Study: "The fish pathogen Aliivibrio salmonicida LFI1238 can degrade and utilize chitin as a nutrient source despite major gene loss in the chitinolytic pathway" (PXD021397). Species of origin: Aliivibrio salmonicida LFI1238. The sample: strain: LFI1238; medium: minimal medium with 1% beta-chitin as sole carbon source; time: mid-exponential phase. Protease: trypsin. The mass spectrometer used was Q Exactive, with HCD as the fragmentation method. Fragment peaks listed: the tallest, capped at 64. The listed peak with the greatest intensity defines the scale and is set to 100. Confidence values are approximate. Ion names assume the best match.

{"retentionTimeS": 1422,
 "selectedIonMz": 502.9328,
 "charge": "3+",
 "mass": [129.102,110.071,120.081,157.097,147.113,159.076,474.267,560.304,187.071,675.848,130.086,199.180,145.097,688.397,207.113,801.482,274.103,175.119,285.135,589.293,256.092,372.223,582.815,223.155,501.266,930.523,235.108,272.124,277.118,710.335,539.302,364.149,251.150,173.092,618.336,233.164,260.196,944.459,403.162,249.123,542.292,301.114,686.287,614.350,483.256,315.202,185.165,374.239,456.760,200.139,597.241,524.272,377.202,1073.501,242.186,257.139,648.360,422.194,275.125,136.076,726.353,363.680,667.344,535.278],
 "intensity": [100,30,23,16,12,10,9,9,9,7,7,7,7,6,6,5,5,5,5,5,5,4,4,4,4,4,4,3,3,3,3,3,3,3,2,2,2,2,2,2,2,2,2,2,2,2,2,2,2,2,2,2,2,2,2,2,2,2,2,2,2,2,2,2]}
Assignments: 120.081 [immonium F], 129.102 [a2], 130.086 [y1-NH3], 147.113 [y1], 157.097 [b2], 159.076 [internal AS], 187.071 [internal DA], 207.113 [internal SF-CO], 235.108 [internal SF], 242.186 [y2-H2O], 249.123 [internal FE-CO], 256.092 [internal DAS-H2O], 260.196 [y2], 272.124 [b3], 274.103 [internal DAS], 277.118 [internal FE], 301.114 [internal GEN], 364.149 [internal SFE], 374.239 [y3], 456.760 [y8-H2O²⁺], 539.302 [y9²⁺], 542.292 [y5-H2O], 560.304 [y5], 582.815 [y10²⁺], 618.336 [y11²⁺], 675.848 [y12²⁺], 688.397 [y6], 801.482 [y7], 930.523 [y8]
Peptide candidates:
  GVDASFELKGENIK [firm, 99%]
PTMs: none
Monoisotopic mass: 1505.7726 Da
Mass error: +2.6 ppm
Matched intensity: 67%
Cleavages seen: 11 of 13
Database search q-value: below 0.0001
Protein match: Nucleotide-binding protein VSAL_I1728 (VSAL_I1728, B6EN03)
Location: 34-47
Protein's organism: Aliivibrio salmonicida
Order taken from the database: G1-V2, G10-E11